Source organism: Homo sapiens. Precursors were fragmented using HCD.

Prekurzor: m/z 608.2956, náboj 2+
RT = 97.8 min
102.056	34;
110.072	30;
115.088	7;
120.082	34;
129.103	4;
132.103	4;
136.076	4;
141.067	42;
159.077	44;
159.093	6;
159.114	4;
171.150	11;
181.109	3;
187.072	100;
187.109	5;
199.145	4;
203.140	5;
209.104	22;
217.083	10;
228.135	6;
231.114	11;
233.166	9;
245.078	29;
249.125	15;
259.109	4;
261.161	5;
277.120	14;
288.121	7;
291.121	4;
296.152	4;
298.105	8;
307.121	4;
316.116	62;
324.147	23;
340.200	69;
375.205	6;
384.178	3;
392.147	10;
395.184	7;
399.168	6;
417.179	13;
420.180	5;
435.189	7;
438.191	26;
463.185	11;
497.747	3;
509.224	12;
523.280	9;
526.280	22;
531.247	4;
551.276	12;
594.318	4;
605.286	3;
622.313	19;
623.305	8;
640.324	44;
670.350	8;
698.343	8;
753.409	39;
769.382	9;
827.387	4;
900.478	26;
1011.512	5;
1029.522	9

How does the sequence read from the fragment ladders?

The precursor at m/z 608.2956 with charge 2+ has a neutral mass of 1214.577 Da.

y series from the C-terminal end, starting value H2O + H+ (19.018):
y1 132.103: +113.085 = L/I
y2 203.140: +71.037 = A
y3 340.200: +137.060 = H
y4 526.280: +186.080 = W
y5 640.324: +114.044 = N
y6 753.409: +113.085 = L/I
y7 900.478: +147.069 = F
y8 1029.522: +129.044 = E
Last y ion to MH+: 186.06 = a gap, perhaps W, or A + D, or E + G

b ions in order from the N-terminus, measured from a proton (1.007):
b ion 187.072: +186.065 = a gap, perhaps W, or A + D, or E + G
b ion 316.116: +129.044 = E
b ion 463.185: +147.069 = F

That gives <186.065>EFLNWHAL; these steps do not settle the rest. L is written for L/I.

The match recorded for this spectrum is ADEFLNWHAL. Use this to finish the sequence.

Gap 186.065 -> AD (186.064)
Peptide mass: 1214.572 Da (calculated).

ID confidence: 99%
Ions assigned: 102.056 = immonium E; 110.072 = immonium H; 120.082 = immonium F; 132.103 = y(1); 159.077 = a(2); 159.093 = immonium W; 181.109 = internal HA-CO; 187.072 = b(2); 203.140 = y(2); 209.104 = internal HA; 217.083 = internal DE-CO; 228.135 = internal LN; 233.166 = internal FL-CO; 245.078 = internal DE; 249.125 = internal EF-CO; 259.109 = internal EF-H2O; 261.161 = internal FL; 277.120 = internal EF; 288.121 = a(3); 296.152 = internal WH-CO; 298.105 = b(3)-H2O; 316.116 = b(3); 324.147 = internal WH; 340.200 = y(3); 375.205 = internal FLN; 392.147 = internal DEF; 395.184 = internal WHA; 435.189 = a(4); 438.191 = internal NWH; 463.185 = b(4); 509.224 = internal NWHA; 526.280 = y(4); 551.276 = internal LNWH; 640.324 = y(5); 753.409 = y(6); 900.478 = y(7); 1011.512 = y(8)-H2O; 1029.522 = y(8)